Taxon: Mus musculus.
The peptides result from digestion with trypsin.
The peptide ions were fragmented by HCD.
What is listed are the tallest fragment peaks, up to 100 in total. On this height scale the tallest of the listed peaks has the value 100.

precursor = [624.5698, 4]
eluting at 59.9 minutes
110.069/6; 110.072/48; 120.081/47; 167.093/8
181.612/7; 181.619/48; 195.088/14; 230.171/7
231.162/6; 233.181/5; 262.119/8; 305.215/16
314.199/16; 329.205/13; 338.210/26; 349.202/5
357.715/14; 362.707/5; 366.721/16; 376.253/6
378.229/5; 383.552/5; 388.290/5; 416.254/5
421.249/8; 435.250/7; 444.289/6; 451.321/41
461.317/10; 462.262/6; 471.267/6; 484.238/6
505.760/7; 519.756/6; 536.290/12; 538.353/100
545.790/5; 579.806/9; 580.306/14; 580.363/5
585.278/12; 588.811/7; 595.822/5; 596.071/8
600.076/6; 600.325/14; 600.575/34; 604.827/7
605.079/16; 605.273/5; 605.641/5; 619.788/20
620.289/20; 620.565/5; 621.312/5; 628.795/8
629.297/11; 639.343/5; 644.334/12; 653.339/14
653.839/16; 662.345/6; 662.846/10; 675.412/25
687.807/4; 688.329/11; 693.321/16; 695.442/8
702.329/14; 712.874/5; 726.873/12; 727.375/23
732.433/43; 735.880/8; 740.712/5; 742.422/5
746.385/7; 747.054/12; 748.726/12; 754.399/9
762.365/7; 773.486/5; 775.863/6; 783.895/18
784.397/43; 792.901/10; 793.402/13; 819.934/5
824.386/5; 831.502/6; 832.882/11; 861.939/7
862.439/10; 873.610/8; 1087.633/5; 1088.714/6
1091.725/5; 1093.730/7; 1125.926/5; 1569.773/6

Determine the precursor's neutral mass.
The expression (m/z − 1.00728) × 4 evaluates to 2494.250 Da.

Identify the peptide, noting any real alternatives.
[TMTpro]-RPS[Phospho]QNAMSFFNVGHSK[TMTpro] - very strong, 99%

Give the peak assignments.
538.353 y2; 110.072 H immonium; 120.081 F immonium; 732.433 y4; 451.321 y1; 600.575 precursor-98(4+) M+2; 338.210 y3(2+); 675.412 y3; 620.289 b8-18(2+) M+1; 619.788 b8-18(2+); 783.895 b11-98(2+); 653.839 b9-98(2+) M+1; 314.199 b3-98(2+); 366.721 y4(2+); 693.321 b9-18(2+); 305.215 cleaved tag; 600.325 precursor-98(4+) M+1; 702.329 b9(2+); 357.715 y4-18(2+); 653.339 b9-98(2+); 195.088 internal GH; 329.205 y3-18(2+); 585.278 b7(2+); 536.290 b7-98(2+); 726.873 b10-98(2+); 832.882 b11(2+); 629.297 b8(2+) M+1; 461.317 b1; 862.439 b13-98(2+) M+1; 579.806 b8-98(2+); 262.119 internal FN; 167.093 internal GH-28; 628.795 b8(2+); 435.250 b5-98(2+); 861.939 b13-98(2+); 519.756 b6(2+); 831.502 y5; 484.238 b5(2+); 775.863 b10(2+); 231.162 b1(2+); 600.076 precursor-98(4+); 416.254 y5(2+); 378.229 b4-98(2+)

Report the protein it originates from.
Oxysterol-binding protein-related protein 11 (Osbpl11, Q8CI95), residues 192 to 207.

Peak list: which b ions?
b1, b5, b6, b7, b8, b9, b10 and b11.

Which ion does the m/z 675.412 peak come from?
The signal at m/z 675.412 is annotated y3: the last 3 residues (HSK), charge 1+.

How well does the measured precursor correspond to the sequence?
Error +2.5 ppm vs. calculated m/z 624.5682.